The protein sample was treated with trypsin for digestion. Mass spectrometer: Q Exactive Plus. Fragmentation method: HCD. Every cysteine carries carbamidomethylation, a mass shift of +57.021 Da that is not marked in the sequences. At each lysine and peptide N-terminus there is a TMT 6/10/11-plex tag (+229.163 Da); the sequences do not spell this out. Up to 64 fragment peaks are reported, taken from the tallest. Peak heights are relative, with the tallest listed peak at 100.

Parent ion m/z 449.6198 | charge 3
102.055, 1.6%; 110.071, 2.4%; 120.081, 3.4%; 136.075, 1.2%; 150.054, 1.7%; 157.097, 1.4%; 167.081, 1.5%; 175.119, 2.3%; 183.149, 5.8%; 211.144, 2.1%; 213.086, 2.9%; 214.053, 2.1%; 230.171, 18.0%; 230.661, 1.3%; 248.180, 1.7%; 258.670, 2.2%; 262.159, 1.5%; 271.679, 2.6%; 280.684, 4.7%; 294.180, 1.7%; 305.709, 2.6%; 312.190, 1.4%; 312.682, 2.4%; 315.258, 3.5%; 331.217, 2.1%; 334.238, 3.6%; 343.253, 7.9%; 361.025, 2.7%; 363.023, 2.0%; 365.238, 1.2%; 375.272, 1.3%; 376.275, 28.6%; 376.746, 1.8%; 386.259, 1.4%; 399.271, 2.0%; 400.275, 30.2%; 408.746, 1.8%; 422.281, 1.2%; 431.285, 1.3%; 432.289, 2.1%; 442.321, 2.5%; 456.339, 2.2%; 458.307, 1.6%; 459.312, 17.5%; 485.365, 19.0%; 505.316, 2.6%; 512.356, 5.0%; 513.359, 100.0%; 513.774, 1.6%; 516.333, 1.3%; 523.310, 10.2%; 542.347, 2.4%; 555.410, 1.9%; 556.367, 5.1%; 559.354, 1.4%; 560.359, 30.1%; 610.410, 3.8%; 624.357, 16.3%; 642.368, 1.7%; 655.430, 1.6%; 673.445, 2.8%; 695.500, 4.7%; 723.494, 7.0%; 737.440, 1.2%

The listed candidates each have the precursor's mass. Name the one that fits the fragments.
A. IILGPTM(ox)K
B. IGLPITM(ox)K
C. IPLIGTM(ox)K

B.

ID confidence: firm, 99%
Interpreted peaks:
183.149: int LP-CO
211.144: int LP
230.171: tag ion
262.159: y2(2+)
280.684: y3-CH4SO(2+)
294.180: int PIT-H2O
312.190: int PIT
312.682: y3(2+)
315.258: a1
343.253: b1
376.275: y1
400.275: b2
408.746: y5-H2O(2+)
459.312: y2-CH4SO
485.365: a3
513.359: b3
523.310: y2
560.359: y3-CH4SO
610.410: b4
624.357: y3
673.445: y4-CH4SO
695.500: a5
723.494: b5
737.440: y4